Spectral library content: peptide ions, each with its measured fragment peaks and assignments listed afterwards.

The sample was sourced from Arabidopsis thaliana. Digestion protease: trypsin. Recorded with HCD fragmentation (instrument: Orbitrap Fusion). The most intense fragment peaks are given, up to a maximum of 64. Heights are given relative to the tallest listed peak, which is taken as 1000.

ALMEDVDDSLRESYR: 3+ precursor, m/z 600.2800
102.05 / 41 <imm. E>
104.05 / 36 <imm. M>
108.91 / 36
129.10 / 162
157.13 / 353 <a2>
169.13 / 52
181.63 / 274
185.13 / 207 <b2>
217.65 / 55
251.05 / 60
261.09 / 73 <int. ME>
278.15 / 79
369.22 / 96
455.74 / 123 <y7(2+)>
481.39 / 65
511.33 / 56
513.26 / 141 <y8(2+)>
568.34 / 85
570.77 / 69 <y9(2+)>
620.30 / 224 <y10(2+)>
677.82 / 284 <y11(2+)>
678.31 / 132
705.35 / 144
733.33 / 74
742.34 / 626 <y12(2+)>
786.85 / 66
807.86 / 1000 <y13(2+)>
821.88 / 88
897.53 / 73
901.48 / 155
959.42 / 77
1265.78 / 77
Match probability: 99%

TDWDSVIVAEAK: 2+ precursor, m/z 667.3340
129.07 / 74
129.10 / 48 <y1-H2O>
130.07 / 88
130.09 / 27 <y1-NH3>
132.08 / 44
145.10 / 53
147.11 / 71 <y1>
159.09 / 1000 <imm. W>
170.06 / 77
171.08 / 200
173.06 / 29
185.17 / 24 <int. VI-CO>
187.09 / 49
189.09 / 240 <a2>
200.14 / 27 <y2-H2O>
201.09 / 27 <int. AE>
202.09 / 25
213.16 / 49 <int. VI>
217.08 / 310 <b2>
218.15 / 237 <y2>
272.12 / 26 <int. AEA>
274.12 / 90 <int. DW-CO>
284.12 / 50
284.20 / 30 <int. IVA>
285.09 / 167
300.16 / 37 <int. VAE>
300.19 / 57 <int. SVI>
302.11 / 211 <int. DW>
329.18 / 94 <y3-H2O>
347.19 / 122 <y3>
354.11 / 48
371.13 / 52 <int. WDS-H2O>
371.19 / 39 <int. VAEA>
372.12 / 29
385.15 / 38 <b3-H2O>
389.15 / 69 <int. WDS>
399.26 / 33 <int. SVIV>
403.16 / 63 <b3>
413.24 / 39 <int. IVAE>
415.22 / 87 <int. DSVI>
417.14 / 62 <int. DWD>
418.23 / 380 <y4>
470.20 / 41
500.18 / 39 <b4-H2O>
514.29 / 53
517.30 / 330 <y5>
518.19 / 72 <b4>
541.78 / 54
550.79 / 165 <y10-NH3(2+)>
585.32 / 39
587.21 / 37 <b5-H2O>
601.29 / 28
605.22 / 31 <b5>
630.38 / 502 <y6>
658.32 / 35
686.28 / 46 <b6-H2O>
704.29 / 32 <b6>
714.37 / 28
729.45 / 212 <y7>
816.48 / 566 <y8>
913.50 / 36 <y9-H2O>
931.51 / 668 <y9>
1117.59 / 320 <y10>
1232.61 / 32 <y11>
Match probability: 99%

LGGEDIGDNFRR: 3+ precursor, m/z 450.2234
102.05 / 26 <imm. E>
112.09 / 17 <imm. R-NH3>
127.09 / 55
136.08 / 66
141.10 / 75
143.12 / 21 <a2>
157.13 / 17
158.09 / 17 <y1-NH3>
169.10 / 96
171.08 / 136
171.11 / 40 <b2>
175.12 / 156 <y1>
181.62 / 22
186.12 / 647
187.11 / 23
197.09 / 19
201.12 / 51
214.12 / 148
219.08 / 144
229.12 / 49
244.09 / 17 <int. GGE>
247.07 / 30
259.14 / 18
271.18 / 37
276.17 / 17
284.12 / 18
288.20 / 31
296.67 / 115 <y4(2+)>
302.10 / 19 <int. GED>
310.18 / 20
326.14 / 26
342.21 / 36
343.16 / 73
359.12 / 46 <int. GGED>
359.24 / 97
381.22 / 18
382.69 / 45 <y6(2+)>
389.25 / 45
398.24 / 40
399.22 / 32
433.24 / 33
439.24 / 214 <y7(2+)>
458.31 / 194
490.30 / 126
496.75 / 63 <y8(2+)>
557.38 / 305
561.27 / 22 <y9(2+)>
575.30 / 19 <y4-NH3>
589.78 / 83 <y10(2+)>
592.33 / 35 <y4>
609.29 / 19 <y11-H2O(2+)>
609.78 / 23 <y11-NH3(2+)>
618.29 / 425 <y11(2+)>
635.35 / 25
653.36 / 250
668.41 / 119
686.42 / 1000
696.40 / 17
704.35 / 20
747.35 / 101 <y6-NH3>
764.38 / 23 <y6>
785.48 / 21
795.47 / 184
975.46 / 20 <y8-NH3>
Match probability: 99%

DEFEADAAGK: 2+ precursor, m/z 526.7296
84.04 / 98 <imm. E-H2O>
84.08 / 66 <imm. K-NH3>
86.10 / 187
88.04 / 101 <a1>
102.05 / 126 <imm. E>
110.07 / 70
120.08 / 721 <imm. F>
129.10 / 167 <y1-H2O>
136.08 / 758
147.11 / 79 <y1>
157.10 / 37
172.06 / 42
181.06 / 267
181.63 / 99
186.12 / 38 <y2-H2O>
199.07 / 173
200.10 / 52 <int. AAG>
204.13 / 275 <y2>
215.14 / 44
217.08 / 1000 <a2>
231.10 / 46
235.14 / 762
245.08 / 745 <b2>
248.16 / 86
249.12 / 226
249.16 / 102
258.11 / 59 <int. ADA>
263.14 / 369
275.17 / 215 <y3>
277.12 / 204
277.15 / 48
316.11 / 45 <int. EAD>
346.14 / 41
346.21 / 221 <y4>
348.16 / 36 <int. FEA>
358.21 / 47
359.19 / 50
369.14 / 54
370.21 / 98
376.22 / 58
392.14 / 44 <b3>
405.20 / 52
447.26 / 134
458.19 / 59
461.24 / 153 <y5>
463.19 / 51 <int. FEAD>
474.71 / 39
517.27 / 44
532.27 / 513 <y6>
576.30 / 103
643.31 / 72 <y7-H2O>
644.31 / 131
661.32 / 384 <y7>
662.32 / 417
677.35 / 323
678.35 / 443
739.41 / 127
773.39 / 36
790.43 / 265
791.43 / 515
808.38 / 219 <y8>
809.39 / 655
897.48 / 39
954.50 / 133
Match probability: 99%